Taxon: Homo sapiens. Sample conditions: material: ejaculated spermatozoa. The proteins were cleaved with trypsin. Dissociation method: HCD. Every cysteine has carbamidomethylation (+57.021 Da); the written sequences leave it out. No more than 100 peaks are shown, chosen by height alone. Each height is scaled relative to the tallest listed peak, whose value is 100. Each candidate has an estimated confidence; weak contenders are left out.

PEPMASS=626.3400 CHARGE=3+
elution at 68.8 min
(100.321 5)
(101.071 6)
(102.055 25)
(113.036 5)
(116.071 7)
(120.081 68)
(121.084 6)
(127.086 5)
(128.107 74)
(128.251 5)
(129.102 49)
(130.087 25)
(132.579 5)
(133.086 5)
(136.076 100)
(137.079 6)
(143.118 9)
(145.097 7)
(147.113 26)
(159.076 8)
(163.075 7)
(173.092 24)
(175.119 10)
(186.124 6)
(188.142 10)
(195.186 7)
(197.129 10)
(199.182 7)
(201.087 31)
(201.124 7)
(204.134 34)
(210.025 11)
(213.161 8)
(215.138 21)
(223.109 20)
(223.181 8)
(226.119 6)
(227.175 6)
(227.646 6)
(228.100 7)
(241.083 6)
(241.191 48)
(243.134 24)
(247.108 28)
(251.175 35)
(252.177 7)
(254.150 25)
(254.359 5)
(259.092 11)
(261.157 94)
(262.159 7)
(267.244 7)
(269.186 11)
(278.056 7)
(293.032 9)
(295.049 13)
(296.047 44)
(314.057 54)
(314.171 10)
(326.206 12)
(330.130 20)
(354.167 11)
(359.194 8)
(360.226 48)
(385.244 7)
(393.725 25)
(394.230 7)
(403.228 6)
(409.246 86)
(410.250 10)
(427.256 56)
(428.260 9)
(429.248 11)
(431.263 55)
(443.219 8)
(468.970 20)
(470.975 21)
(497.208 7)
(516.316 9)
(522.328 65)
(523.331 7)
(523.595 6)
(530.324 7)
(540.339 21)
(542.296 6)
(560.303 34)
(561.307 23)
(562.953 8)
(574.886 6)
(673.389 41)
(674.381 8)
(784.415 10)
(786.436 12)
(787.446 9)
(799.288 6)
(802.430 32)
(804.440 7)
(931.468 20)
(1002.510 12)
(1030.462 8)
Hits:
* (+42.01)-LLGTIYTAAEEIEAVGGK (confidence 90%)
Formula: C84H137N19O29
Calculated mass: 1875.9830 Da
Mass error: +8.1 ppm
Protein match: Hydroxysteroid dehydrogenase-like protein 2 (HSDL2, Q6YN16)
Taxon: Homo sapiens
Neutral mass: 1875.998 Da
Order taken from the database: L1-L2, Y6-A8
Peaks accounted for: imm(Y) (136.076), y3 (261.157), b4-H2O (409.246), a1 (128.107), b5-H2O (522.328), b4 (427.256), y5 (431.263), y1-H2O (129.102), a2 (241.191), y4 (360.226), y7 (673.389), b2-H2O (251.175), y6 (560.303), y2 (204.134), y8 (802.430), internal-AE (201.087), y1 (147.113), y1-NH3 (130.087), imm(E) (102.055), internal-EI (243.134), internal-TA (173.092), y6 M+1 (561.307), b5 (540.339), internal-TI (215.138), y9 (931.468), internal-AEE (330.130), y10 (1002.510), b3 (326.206), b7-H2O (786.436), b2 (269.186), internal-EE (259.092), b4-H2O M+1 (410.250), y8-H2O (784.415), internal-IEA (314.171), internal-TI-H2O (197.129), b7-H2O M+1 (787.446), b4 M+1 (428.260), internal-GT (159.076), internal-TA-CO (145.097), b2-H2O M+1 (252.177), y3 M+1 (262.159), internal-LGTI (385.244), b5-H2O M+1 (523.331), y6-H2O (542.296), imm(Y) M+1 (137.079), y2-H2O (186.124), internal-EE-H2O (241.083)